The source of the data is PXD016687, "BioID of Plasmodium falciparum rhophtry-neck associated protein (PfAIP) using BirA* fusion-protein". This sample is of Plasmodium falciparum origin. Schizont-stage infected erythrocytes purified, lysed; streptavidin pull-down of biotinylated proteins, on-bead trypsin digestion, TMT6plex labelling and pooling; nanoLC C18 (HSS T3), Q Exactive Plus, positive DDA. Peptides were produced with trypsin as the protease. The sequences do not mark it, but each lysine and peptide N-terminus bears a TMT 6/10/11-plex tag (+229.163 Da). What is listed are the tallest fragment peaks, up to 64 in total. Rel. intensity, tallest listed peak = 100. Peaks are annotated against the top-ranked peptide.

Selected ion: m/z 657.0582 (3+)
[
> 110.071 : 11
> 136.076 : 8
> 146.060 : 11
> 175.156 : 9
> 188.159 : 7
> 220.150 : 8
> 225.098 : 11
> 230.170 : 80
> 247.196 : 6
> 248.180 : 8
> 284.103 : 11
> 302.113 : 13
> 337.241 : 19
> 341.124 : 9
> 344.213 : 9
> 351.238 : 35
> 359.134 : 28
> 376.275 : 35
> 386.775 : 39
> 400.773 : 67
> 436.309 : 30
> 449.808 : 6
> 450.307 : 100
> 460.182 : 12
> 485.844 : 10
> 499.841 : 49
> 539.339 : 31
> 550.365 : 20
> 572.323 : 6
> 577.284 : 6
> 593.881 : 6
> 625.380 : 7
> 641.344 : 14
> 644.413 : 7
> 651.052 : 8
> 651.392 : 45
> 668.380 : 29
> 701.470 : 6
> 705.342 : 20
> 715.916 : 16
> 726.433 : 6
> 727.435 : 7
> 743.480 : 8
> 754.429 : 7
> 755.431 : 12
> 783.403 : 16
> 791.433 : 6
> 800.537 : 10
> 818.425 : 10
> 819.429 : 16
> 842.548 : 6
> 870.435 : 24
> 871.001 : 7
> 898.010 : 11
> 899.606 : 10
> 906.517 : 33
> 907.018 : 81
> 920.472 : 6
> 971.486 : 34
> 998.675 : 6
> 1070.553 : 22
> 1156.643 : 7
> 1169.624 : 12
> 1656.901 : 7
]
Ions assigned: y1 +K 376.275 | y2 +Y 539.339 | y3 +E 668.380 | y4 +D 783.403 | y5 +S 870.435 | y6 +T 971.486 | y7 +V 1070.553 | y8 +V 1169.624 | b1 +N 344.213 | b2 +K 701.470 | b2++ 351.238 | b3 +V 800.537 | b3++ 400.773 | b4 +V 899.606 | b4++ 450.307 | b5 +V 998.675 | b5++ 499.841 | b6++ +T 550.365 | b7++ +S 593.881 | b8++ +D 651.392 | b9++ +E 715.916 | prec-H2O+++ 651.052 | immonium Y 136.076 | tag ion 230.170
Suggested sequence: NKVVVTSDEYK
Probability correct: 0.99
Other possibilities: none
Chemical formula: C80[13C]12H152N17[15N]3O26
Intensity explained: 56%
Backbone bonds with an ion: 10 of 10
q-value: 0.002
Taxon: Plasmodium falciparum
Observed mass: 1968.153 Da
Order taken from the database: none